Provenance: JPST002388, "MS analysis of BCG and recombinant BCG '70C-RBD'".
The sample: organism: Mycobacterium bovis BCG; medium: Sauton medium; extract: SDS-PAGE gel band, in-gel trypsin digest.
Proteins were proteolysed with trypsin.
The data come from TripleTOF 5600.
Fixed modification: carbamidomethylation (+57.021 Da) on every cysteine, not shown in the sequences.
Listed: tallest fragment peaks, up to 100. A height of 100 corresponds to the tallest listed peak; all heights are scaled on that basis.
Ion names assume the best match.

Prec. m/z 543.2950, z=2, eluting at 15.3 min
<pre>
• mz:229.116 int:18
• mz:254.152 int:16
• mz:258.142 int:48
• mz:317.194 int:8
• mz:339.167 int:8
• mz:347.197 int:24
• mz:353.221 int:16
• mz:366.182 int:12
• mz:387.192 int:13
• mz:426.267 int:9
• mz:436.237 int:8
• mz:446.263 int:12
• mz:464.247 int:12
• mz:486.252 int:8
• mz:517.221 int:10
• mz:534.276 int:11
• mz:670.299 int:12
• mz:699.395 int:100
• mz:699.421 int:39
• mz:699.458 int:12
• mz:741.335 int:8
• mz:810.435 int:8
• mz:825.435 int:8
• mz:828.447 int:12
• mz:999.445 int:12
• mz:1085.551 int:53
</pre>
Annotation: 347.197 = y3 +AEK | 446.263 = y4 +V | 699.395 = y7 +PGV | 828.447 = y8 +E | 258.142 = b3 +SGL | 387.192 = b4 +E | 810.435 = b9 | 534.276 = p-H2O²⁺ | 254.152 = internal PGV | 353.221 = internal PGVV
Candidate sequences:
#1 SGLEPGVVAEK	firm
Modified residues: none; Elemental formula: C47H80N12O17; Calculated mass: 1084.5764 Da; Mass error: -0.9 ppm; Share of listed intensity explained: 52%; Bond coverage: 5 of 10; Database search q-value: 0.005; Cleavage: one end was not made by the enzyme; Order not shown by the fragments: S1-L3, P5-V7, E10-K11